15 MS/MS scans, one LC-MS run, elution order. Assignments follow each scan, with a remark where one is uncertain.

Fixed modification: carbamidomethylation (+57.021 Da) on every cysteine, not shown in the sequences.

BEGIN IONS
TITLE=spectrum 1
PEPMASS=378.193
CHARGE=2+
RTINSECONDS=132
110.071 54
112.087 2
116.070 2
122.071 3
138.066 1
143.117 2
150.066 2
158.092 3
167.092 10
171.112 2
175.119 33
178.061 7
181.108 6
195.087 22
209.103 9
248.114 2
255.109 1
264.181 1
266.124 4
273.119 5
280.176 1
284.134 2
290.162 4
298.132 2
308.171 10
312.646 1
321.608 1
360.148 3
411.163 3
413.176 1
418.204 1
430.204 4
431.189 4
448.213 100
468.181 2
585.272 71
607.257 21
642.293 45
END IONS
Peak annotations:
- 448.213: y4
- 585.272: y5
- 110.071: immonium H
- 642.293: y6
- 175.119: y1
- 195.087: internal GH
- 167.092: internal GH-28
- 308.171: b3
- 209.103: internal HA
- 181.108: internal HA-28
- 273.119: y2-17
- 266.124: internal GHA
- 430.204: y4-18
- 290.162: b3-18
- 431.189: y4-17
- 360.148: y3-17
- 158.092: y1-17
- 411.163: internal HASD
- 284.134: y5-18^2
- 143.117: a2
- 112.087: immonium R-17
- 171.112: b2
- 280.176: a3
- 312.646: y6-18^2
Match: LGHASDR (60%) or other (40%)

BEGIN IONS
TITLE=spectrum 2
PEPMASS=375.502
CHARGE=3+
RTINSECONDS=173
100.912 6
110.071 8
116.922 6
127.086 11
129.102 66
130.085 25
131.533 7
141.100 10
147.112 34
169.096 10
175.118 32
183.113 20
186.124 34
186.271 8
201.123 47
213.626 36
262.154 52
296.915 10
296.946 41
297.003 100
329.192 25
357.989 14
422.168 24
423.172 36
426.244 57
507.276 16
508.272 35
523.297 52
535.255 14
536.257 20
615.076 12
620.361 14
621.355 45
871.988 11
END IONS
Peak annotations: no ion series assigned
Match: unknown

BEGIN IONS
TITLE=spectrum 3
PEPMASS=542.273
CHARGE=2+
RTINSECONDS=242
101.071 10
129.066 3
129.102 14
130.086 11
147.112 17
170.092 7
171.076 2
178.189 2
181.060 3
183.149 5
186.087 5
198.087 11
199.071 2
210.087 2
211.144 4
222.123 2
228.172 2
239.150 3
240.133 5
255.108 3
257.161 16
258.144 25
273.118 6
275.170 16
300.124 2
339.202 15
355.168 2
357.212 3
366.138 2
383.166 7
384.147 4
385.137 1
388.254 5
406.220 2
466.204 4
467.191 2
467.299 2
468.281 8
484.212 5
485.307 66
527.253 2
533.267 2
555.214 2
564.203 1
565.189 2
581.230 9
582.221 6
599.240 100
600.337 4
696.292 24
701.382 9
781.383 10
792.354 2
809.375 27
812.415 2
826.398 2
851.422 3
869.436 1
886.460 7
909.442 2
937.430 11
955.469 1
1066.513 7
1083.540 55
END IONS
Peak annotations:
- 599.240: b6
- 485.307: y4
- 1083.540: parent
- 809.375: b8
- 258.144: y2-17
- 696.292: b7
- 147.112: y1
- 257.161: y2-18
- 275.170: y2
- 339.202: internal PIQ
- 129.102: y1-18
- 937.430: b9
- 130.086: y1-17
- 781.383: a8
- 101.071: immonium Q
- 581.230: b6-18
- 701.382: y6
- 468.281: y4-17
- 383.166: b4
- 273.118: internal NGT
- 183.149: internal PI-28
- 484.212: b5
- 388.254: y3
- 211.144: internal PI
- 600.337: y5
- 466.204: b5-18
- 255.108: internal NGT-18
- 467.191: b5-17
- 533.267: parent-18^2
- 467.299: y4-18
- 792.354: b8-17
- 355.168: a4
- 366.138: b4-17
- 909.442: a9
Match: NPNGTDPIQK (98%)
Modifications: none; Molecular formula: C45H74N14O17

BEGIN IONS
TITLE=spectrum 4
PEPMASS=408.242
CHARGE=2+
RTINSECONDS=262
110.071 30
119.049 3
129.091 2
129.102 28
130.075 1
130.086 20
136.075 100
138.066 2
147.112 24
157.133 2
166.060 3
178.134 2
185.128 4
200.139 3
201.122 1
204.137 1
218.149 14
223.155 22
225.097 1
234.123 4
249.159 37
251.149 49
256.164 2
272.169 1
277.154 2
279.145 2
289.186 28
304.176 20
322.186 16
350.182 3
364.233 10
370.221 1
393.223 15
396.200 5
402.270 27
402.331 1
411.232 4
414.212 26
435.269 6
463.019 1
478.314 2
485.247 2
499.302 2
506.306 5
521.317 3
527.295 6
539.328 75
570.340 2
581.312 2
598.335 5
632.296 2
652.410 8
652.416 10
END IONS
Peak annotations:
- 136.075: immonium Y
- 539.328: y5
- 251.149: internal LH
- 249.159: a2
- 110.071: immonium H
- 289.186: y3
- 129.102: y1-18
- 402.270: y4
- 414.212: b3
- 147.112: y1
- 223.155: internal LH-28
- 130.086: y1-17
- 322.186: internal HLA
- 393.223: internal HLAA
- 218.149: y2
- 652.416: y6
- 364.233: internal LHL
- 527.295: b4
- 435.269: internal LHLA
- 396.200: b3-18
- 598.335: b5
- 185.128: internal LA
- 200.139: y2-18
- 157.133: internal LA-28
- 499.302: a4
- 256.164: internal LAA
- 277.154: b2
- 570.340: a5
- 201.122: y2-17
Match: YLHLAAK (99%)
Modifications: none; Molecular formula: C39H62N10O9

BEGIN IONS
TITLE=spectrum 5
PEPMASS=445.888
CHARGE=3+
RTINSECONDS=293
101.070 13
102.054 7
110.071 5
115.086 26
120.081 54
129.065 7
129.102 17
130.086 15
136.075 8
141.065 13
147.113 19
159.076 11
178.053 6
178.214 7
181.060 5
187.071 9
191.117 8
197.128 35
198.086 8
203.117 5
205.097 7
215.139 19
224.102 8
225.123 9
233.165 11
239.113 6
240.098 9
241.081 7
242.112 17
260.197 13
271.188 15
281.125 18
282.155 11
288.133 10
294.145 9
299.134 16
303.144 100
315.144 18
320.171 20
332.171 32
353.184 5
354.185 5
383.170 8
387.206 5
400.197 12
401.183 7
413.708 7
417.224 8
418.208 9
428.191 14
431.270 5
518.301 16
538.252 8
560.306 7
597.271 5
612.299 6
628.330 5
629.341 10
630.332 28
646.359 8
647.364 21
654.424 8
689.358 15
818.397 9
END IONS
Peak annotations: no ion series assigned
Match: not identified

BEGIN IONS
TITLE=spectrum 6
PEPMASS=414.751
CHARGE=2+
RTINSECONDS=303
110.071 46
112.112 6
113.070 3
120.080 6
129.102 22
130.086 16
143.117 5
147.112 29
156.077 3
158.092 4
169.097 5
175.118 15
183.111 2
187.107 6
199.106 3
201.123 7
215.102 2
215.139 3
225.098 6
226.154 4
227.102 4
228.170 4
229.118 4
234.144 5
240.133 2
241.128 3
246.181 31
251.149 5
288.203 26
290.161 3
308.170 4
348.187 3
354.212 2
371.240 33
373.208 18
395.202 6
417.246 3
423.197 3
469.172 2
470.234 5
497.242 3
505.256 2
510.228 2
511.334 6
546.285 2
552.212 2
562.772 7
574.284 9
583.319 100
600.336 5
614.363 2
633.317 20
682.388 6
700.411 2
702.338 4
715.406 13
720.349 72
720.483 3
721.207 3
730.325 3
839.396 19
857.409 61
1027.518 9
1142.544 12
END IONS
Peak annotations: no ion series assigned
Match: no confident match

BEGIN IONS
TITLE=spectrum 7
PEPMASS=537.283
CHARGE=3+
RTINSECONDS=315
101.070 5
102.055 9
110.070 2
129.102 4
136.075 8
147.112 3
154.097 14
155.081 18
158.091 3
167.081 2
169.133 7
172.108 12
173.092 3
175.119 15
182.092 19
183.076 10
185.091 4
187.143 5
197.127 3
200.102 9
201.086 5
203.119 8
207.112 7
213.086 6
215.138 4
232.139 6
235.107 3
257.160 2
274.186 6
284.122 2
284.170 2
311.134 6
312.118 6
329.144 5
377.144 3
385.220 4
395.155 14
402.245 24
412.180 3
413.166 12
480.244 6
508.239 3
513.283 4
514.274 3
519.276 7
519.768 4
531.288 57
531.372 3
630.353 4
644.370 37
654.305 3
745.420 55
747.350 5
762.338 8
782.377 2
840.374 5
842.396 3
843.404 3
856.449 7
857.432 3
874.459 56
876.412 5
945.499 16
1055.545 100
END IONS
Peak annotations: no ion series assigned
Match: no confident match
Part of the spectrum fits: QAETLEQVR, charge 2, m/z 537.28; its peaks: y1 175.119, b2 200.102, y2 274.186, b3 329.144, y3 402.245, y4 531.288, y5 644.370, y6 745.420, y7 874.459, y8 945.499

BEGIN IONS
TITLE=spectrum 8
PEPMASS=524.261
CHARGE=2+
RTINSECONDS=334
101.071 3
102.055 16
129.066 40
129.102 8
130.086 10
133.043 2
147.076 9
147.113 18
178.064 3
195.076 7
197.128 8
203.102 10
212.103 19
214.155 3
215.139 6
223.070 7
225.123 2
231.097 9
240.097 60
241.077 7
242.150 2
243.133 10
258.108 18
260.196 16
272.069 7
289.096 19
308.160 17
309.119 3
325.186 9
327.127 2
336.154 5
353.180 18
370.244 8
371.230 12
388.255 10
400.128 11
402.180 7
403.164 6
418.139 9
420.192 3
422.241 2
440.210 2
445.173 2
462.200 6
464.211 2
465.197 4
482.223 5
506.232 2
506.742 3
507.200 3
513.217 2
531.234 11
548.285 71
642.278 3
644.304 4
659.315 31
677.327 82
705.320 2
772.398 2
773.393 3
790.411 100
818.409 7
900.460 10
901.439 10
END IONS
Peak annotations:
- 790.411: y6
- 677.327: y5
- 548.285: y4
- 240.097: b2-18
- 659.315: y5-18
- 289.096: internal CQ
- 258.108: b2
- 353.180: b3-18
- 147.113: y1
- 102.055: a1
- 260.196: y2
- 371.230: y3-17
- 400.128: internal ECQ-18
- 901.439: y7-17
- 130.086: y1-17
- 243.133: internal LE
- 388.255: y3
- 900.460: y7-18
- 418.139: internal ECQ
- 129.102: y1-18
- 370.244: y3-18
- 402.180: internal CQL
- 403.164: internal LEC
- 215.139: internal LE-28
- 482.223: b4-18
- 101.071: immonium Q
- 214.155: internal QL-28
- 133.043: immonium C(cam)
- 225.123: internal LE-18
- 242.150: internal QL
- 772.398: y6-18
Match: EQLECQLK (98%)
Modifications: only the fixed ones; Molecular formula: C43H74N12O16S

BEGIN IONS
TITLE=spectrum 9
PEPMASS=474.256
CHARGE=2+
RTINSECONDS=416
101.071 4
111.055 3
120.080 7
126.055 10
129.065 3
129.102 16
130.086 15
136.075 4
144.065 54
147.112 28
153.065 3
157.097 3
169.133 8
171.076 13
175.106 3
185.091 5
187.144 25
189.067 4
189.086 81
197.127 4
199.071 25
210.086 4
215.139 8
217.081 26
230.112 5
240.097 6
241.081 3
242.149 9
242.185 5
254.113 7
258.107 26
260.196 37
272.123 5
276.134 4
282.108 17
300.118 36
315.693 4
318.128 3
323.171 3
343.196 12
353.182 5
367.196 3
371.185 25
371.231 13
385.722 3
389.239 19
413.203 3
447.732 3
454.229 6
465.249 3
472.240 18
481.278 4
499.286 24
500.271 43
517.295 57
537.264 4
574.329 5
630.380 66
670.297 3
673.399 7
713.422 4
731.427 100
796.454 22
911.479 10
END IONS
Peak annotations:
- 731.427: y6
- 189.086: a2
- 630.380: y5
- 517.295: y4
- 500.271: y4-17
- 260.196: y2
- 300.118: b3-18
- 147.112: y1
- 258.107: internal QE
- 217.081: b2
- 187.144: internal TI-28
- 199.071: b2-18
- 499.286: y4-18
- 389.239: y3
- 472.240: internal TIQE
- 129.102: y1-18
- 130.086: y1-17
- 371.231: y3-18
- 343.196: internal TIQ
- 242.149: internal IQ
- 215.139: internal TI
- 240.097: internal QE-18
- 242.185: y2-18
- 230.112: internal QE-28
- 713.422: y6-18
- 101.071: immonium Q
- 197.127: internal TI-18
- 315.693: y5^2
- 413.203: b4-18
- 318.128: b3
- 670.297: b6-18
- 465.249: parent-18^2
Match: DTTIQELK (98%)
Modifications: none; Molecular formula: C40H70N10O16

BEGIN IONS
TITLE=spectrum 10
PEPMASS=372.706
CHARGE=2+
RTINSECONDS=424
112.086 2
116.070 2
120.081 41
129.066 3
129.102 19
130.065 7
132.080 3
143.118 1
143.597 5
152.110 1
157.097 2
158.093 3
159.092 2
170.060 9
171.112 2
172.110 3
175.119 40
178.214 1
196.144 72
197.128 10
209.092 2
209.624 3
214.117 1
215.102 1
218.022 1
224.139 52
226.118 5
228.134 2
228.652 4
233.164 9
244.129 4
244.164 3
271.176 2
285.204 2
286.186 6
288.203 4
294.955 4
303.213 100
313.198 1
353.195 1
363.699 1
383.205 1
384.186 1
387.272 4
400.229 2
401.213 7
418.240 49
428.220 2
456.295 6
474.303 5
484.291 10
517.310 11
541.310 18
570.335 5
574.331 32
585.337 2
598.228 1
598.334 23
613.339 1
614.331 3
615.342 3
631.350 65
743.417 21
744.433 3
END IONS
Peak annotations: no ion series assigned
Match: no peptide assigned

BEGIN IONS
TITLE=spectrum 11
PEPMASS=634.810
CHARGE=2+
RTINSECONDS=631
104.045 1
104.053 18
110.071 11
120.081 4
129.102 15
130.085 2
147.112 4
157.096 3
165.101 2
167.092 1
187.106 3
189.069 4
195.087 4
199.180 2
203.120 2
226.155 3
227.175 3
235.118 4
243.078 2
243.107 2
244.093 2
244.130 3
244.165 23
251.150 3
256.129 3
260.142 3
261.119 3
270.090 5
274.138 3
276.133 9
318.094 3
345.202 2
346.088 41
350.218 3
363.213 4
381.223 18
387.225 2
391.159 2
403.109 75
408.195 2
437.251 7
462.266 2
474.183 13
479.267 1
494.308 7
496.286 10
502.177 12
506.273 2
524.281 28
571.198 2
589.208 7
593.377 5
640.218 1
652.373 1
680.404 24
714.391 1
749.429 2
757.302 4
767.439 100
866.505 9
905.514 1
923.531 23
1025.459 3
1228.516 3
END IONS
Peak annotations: no ion series assigned
Match: unknown

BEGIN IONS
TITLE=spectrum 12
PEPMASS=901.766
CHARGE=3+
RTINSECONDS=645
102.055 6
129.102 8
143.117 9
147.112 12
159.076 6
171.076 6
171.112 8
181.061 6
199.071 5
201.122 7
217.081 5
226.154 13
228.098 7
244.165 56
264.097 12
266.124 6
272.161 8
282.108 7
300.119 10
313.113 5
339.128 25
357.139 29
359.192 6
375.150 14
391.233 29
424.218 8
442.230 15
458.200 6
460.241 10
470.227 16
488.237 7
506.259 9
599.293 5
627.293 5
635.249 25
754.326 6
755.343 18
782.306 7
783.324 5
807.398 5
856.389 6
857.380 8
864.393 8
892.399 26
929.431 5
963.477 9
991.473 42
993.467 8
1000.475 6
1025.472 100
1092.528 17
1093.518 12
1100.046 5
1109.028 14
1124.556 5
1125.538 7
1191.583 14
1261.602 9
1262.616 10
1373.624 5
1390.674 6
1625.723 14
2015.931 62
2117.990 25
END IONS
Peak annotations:
- 1025.472: y9
- 2015.931: y18
- 244.165: y2
- 391.233: y3
- 357.139: b4-18
- 635.249: internal PAGYMD
- 755.343: y13-17^2
- 470.227: b5-18
- 375.150: b4
- 226.154: y2-18
- 147.112: y1
- 460.241: a5
- 300.119: b3-18
- 506.259: y4
- 1261.602: y11
- 143.117: internal GI-28
- 129.102: y1-18
- 272.161: internal TGI
- 857.380: y7
- 171.112: internal GI
- 488.237: b5
- 201.122: internal VT
- 359.192: internal STGI
- 266.124: internal HQ
- 159.076: internal TG
- 102.055: a1
- 217.081: b2
- 199.071: b2-18
Match: ESTGIVTPSGTFHQHVPAGYMDFPK (99%)
Modifications: none; Molecular formula: C122H179N31O37S

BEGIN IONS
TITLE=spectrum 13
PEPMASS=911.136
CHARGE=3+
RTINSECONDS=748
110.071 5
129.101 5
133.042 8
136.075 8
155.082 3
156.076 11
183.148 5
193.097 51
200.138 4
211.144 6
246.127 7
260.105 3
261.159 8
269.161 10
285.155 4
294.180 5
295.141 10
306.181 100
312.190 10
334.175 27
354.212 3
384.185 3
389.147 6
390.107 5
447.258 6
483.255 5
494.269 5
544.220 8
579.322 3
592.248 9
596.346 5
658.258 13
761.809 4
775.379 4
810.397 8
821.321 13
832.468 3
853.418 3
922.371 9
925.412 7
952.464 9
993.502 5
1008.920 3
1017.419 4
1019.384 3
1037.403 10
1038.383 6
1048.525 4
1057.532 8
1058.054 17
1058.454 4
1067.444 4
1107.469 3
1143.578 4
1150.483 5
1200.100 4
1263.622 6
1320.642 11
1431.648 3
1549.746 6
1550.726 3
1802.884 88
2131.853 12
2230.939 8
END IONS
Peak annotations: no ion series assigned
Match: none found

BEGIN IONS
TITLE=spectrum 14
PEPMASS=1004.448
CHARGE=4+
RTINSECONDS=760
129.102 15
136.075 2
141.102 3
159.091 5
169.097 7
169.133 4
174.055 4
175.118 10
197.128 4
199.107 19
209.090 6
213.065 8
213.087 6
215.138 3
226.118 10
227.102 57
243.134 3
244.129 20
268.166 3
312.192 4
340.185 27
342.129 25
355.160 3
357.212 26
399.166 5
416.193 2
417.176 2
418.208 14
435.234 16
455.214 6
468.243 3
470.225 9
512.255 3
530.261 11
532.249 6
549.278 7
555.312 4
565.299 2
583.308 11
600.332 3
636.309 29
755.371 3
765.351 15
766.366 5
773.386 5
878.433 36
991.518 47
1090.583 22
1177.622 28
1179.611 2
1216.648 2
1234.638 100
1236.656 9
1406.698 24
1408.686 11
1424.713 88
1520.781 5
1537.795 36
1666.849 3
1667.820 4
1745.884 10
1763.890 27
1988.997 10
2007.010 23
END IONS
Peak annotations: no ion series assigned
Match: unknown

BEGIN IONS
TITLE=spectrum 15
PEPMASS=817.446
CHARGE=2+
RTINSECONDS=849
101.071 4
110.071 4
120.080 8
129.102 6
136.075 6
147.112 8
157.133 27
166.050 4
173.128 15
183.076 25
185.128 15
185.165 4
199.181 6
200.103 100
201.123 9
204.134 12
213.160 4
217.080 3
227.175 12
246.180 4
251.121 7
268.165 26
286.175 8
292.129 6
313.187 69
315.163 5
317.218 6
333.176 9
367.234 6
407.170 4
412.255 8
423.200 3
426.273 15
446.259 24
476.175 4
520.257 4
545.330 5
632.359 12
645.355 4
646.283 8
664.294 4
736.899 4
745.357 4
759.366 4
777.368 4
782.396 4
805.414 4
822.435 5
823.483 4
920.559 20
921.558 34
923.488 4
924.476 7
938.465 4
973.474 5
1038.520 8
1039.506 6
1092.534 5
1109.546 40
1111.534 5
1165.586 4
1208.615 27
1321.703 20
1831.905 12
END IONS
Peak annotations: no ion series assigned
Match: not identified

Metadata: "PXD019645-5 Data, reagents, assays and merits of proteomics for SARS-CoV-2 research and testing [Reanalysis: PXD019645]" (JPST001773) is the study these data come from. Cleavage enzyme: trypsin. Instrument = Orbitrap Fusion Lumos.